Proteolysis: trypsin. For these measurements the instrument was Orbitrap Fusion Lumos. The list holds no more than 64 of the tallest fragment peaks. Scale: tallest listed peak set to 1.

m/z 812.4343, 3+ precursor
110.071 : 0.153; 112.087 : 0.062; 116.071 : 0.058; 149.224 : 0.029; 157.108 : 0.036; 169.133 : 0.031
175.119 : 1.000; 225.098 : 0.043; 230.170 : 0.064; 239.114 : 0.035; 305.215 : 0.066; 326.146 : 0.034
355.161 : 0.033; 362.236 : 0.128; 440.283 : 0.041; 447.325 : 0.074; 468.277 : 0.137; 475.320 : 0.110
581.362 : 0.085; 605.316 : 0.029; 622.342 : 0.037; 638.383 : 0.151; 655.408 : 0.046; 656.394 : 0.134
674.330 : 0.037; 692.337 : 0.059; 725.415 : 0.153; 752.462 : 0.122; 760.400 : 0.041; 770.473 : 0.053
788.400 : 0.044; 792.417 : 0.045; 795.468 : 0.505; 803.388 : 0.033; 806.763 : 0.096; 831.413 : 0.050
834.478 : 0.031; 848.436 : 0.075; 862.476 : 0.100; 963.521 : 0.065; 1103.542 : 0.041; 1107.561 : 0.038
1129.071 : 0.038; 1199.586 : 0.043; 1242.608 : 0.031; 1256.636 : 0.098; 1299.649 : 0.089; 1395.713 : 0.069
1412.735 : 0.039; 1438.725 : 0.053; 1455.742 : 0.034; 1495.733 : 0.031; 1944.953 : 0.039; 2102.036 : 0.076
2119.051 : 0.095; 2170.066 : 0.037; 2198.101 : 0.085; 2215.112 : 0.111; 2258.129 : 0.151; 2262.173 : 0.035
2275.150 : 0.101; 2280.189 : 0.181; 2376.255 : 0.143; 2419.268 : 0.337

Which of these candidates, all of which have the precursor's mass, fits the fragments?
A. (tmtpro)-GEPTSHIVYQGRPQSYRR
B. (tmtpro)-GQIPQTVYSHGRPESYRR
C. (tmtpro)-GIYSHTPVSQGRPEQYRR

(tmtpro)-GIYSHTPVSQGRPEQYRR, listed as C. Matched b and y ion counts: 2 for A, 3 for B and 9 for C.

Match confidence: secure
Fragment assignments: 110.071: immonium H; 112.087: immonium R-NH3; 157.108: y1-H2O; 175.119: y1; 305.215: intact tag; 326.146: internal SHT; 355.161: internal PEQ; 362.236: b1; 447.325: a2; 475.320: b2; 605.316: y4-NH3; 622.342: y4; 638.383: b3; 674.330: internal PEQYR; 725.415: b4; 806.763: precursor-NH3(3+); 831.413: y6-NH3; 834.478: a5; 848.436: y6; 862.476: b5; 963.521: b6; 1455.742: y12-NH3